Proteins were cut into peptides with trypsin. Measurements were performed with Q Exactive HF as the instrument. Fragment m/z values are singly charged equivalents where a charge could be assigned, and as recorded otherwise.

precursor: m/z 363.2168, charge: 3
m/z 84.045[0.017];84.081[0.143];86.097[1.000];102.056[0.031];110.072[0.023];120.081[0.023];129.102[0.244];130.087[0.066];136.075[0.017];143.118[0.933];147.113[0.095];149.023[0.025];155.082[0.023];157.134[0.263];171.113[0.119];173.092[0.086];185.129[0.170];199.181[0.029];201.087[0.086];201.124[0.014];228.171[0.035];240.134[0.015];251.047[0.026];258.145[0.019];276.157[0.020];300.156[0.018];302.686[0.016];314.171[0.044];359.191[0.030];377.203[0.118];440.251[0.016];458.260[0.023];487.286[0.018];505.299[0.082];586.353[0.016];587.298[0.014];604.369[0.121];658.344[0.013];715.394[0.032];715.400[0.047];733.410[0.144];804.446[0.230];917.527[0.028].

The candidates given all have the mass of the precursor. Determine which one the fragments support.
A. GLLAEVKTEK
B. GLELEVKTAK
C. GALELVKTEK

GLLAEVKTEK, candidate A.

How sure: confident, 99%
Ions assigned:
86.097 → imm L/I
143.118 → a2
157.134 → internal LA-CO
129.102 → y1-H2O
804.446 → y7
185.129 → internal LA
733.410 → y6
84.081 → imm K-NH3
604.369 → y5
171.113 → b2
377.203 → y3
147.113 → y1
201.087 → internal AE
173.092 → internal AE-CO
505.299 → y4
130.087 → y1-NH3
715.400 → y6-H2O
314.171 → internal LAE
228.171 → internal VK
102.056 → imm E
359.191 → y3-H2O
917.527 → y8
458.260 → internal EVKT
276.157 → y2
258.145 → y2-H2O
300.156 → internal AEV
487.286 → y4-H2O
84.045 → imm E-H2O
302.686 → y5^2+
586.353 → y5-H2O